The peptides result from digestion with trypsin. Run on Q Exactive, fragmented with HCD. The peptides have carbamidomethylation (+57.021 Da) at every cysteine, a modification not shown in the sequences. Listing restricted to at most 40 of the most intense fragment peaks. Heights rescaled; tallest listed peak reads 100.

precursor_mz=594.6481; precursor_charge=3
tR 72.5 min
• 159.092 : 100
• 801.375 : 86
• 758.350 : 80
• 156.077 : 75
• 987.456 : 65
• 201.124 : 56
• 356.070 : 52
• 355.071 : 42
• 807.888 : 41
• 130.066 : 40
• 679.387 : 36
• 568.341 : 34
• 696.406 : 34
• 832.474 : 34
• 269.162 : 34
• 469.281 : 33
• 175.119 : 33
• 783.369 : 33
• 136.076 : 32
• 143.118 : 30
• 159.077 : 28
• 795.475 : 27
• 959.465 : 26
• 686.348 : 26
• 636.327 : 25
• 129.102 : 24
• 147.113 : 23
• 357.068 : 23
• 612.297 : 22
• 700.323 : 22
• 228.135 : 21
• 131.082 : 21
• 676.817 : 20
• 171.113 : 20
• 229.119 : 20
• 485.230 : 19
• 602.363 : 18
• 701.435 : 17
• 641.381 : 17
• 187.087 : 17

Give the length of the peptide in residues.
The peptide is 15 residues long.

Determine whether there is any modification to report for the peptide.
Modifications to report: none.

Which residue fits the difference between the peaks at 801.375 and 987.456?
The difference is 186.081, which corresponds to tryptophan (W), residue mass 186.079.

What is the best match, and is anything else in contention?
LREDEGTWVQVSLLH
P(correct): 99%

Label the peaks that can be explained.
GT-CO internal: 131.08
y1: 156.08
GT internal: 159.08
Imm-W: 159.09
SL internal: 201.12
VQ internal: 228.14
y2: 269.16
y4: 469.28
b8-H2O 2+: 485.23
y5: 568.34
y6: 696.41
b6: 700.32
b7-H2O: 783.37
y7: 795.48
b7: 801.38
a8: 959.47
b8: 987.46

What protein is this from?
Myelin-associated glycoprotein (Mag, P20917), residues 189 to 203.

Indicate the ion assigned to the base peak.
The peak at m/z 159.092 is the ion Imm-W, which here means the immonium ion of tryptophan.